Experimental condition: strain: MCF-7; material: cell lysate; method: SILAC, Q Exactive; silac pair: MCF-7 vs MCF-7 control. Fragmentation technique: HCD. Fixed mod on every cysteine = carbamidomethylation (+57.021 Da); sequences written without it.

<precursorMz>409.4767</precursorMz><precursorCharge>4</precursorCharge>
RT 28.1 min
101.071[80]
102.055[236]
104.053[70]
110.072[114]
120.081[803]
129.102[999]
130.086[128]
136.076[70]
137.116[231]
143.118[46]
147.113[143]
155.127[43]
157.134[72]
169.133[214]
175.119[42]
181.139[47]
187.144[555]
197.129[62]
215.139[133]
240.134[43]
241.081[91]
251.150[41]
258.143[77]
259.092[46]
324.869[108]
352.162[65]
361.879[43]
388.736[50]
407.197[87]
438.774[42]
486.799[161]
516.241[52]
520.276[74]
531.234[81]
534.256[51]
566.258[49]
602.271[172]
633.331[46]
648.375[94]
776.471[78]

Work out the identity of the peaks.
- 147.113: y(1)
- 407.197: y(3)
- 520.276: y(4)
- 648.375: y(5)
- 776.471: y(6)
- 388.736: y(6) 2+
- 486.799: y(8) 2+
- 324.869: y(8) 3+
- 534.256: b(4)
- 129.102: y(1)-H2O
- 130.086: y(1)-NH3
- 258.143: y(2)-H2O
- 516.241: b(4)-H2O
- 102.055: E immonium
- 104.053: M immonium
- 120.081: F immonium

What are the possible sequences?
FKEEEPVKKIMEK
Est. probability: 0.99